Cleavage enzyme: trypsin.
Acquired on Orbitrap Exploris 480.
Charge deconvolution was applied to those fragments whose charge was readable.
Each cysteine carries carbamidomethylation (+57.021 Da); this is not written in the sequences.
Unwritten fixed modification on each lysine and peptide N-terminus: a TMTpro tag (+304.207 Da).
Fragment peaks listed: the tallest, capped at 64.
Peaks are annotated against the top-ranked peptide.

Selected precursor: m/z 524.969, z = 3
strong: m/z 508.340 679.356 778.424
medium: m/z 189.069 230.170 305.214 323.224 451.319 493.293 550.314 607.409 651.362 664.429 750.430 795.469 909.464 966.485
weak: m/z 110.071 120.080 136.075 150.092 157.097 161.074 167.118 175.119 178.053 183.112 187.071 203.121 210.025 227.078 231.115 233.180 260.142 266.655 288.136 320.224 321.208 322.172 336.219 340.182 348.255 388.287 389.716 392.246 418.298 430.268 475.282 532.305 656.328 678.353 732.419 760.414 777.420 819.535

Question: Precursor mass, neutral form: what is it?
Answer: 1571.885 Da, calculated as (m/z − 1.00728) × 3.

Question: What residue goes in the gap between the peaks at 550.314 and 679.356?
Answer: Gap: 129.042 | Match: glutamate (E) | Residue mass: 129.043

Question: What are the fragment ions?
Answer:
157.097  internal-GV
161.074  internal-MG-CO
187.071  internal-GE
189.069  internal-MG
203.121  internal-VM-CO
231.115  internal-VM
288.136  internal-VMG
305.214  intact tag
392.246  b1
451.319  y1
475.282  b2-H2O
493.293  b2
508.340  y2
532.305  b3-H2O
550.314  b3
607.409  y3
651.362  a4
664.429  y4
679.356  b4
750.430  a5
760.414  b5-H2O
778.424  b5
795.469  y5
909.464  b6
966.485  b7

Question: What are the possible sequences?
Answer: {"STGEVMGVGK": 0.99}

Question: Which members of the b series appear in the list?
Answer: b1, b2, b3, b4, b5, b6 and b7.

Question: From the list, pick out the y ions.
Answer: y1, y2, y3, y4 and y5.

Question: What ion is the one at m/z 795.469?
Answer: m/z 795.469 is identified as y5, representing the last 5 residues (MGVGK), charge 1+.